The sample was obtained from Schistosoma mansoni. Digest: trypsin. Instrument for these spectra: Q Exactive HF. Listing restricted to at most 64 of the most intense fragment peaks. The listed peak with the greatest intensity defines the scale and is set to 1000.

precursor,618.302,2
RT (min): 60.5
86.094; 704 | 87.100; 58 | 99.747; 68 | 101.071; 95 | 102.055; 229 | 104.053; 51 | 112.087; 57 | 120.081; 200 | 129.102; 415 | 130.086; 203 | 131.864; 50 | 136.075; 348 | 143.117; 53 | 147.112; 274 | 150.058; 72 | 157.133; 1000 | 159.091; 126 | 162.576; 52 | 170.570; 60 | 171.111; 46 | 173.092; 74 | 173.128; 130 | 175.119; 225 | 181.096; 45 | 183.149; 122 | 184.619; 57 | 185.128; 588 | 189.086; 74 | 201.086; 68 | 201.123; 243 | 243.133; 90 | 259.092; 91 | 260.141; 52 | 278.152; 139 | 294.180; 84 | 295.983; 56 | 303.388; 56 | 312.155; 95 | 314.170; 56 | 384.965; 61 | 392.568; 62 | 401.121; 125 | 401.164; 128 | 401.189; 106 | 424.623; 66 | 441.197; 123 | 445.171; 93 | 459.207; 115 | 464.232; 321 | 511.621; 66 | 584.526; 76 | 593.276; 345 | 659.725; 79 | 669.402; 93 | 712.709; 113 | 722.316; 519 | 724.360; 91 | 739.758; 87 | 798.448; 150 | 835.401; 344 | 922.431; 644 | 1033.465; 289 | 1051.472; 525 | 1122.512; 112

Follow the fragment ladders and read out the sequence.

The uncharged mass of the precursor at m/z 618.302 (2+) is 1234.589 Da.

y series, read from the C-terminus, starting from water plus a proton (19.018):
y1 147.112: +128.094 = K
y2 278.152: +131.040 = M
y3 464.232: +186.080 = W
y4 593.276: +129.044 = E
y5 722.316: +129.040 = E
y6 835.401: +113.085 = L/I
y7 922.431: +87.030 = S
y8 1051.472: +129.041 = E
y9 1122.512: +71.040 = A
From the end of the y ladder to the whole peptide (MH+): 113.08 = L/I

The b-ion series, read from the N-terminus, with a start of 1.007 (one proton):
b2 185.128: +184.121 = tentatively A + L/I, order unknown
b3 314.170: +129.042 = E

Calculated mass 1234.590 Da; matched peptide LAESLEEWMK. The steps do not tell L from I, so the letters chosen there are not shown by the ladders.

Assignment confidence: very high, 99%
Peak identities: 86.094 -> immonium L/I | 102.055 -> immonium E | 104.053 -> immonium M | 129.102 -> y1-H2O | 130.086 -> y1-NH3 | 147.112 -> y1 | 157.133 -> a2 | 159.091 -> immonium W | 173.092 -> internal-AE-CO | 173.128 -> internal-SL-CO | 185.128 -> b2 | 201.086 -> internal-AE | 201.123 -> internal-SL | 243.133 -> internal-LE | 259.092 -> internal-EE | 260.141 -> y2-H2O | 278.152 -> y2 | 314.170 -> b3 | 445.171 -> internal-EEW | 459.207 -> internal-ESLE | 464.232 -> y3 | 593.276 -> y4 | 722.316 -> y5 | 835.401 -> y6 | 922.431 -> y7 | 1033.465 -> y8-H2O | 1051.472 -> y8 | 1122.512 -> y9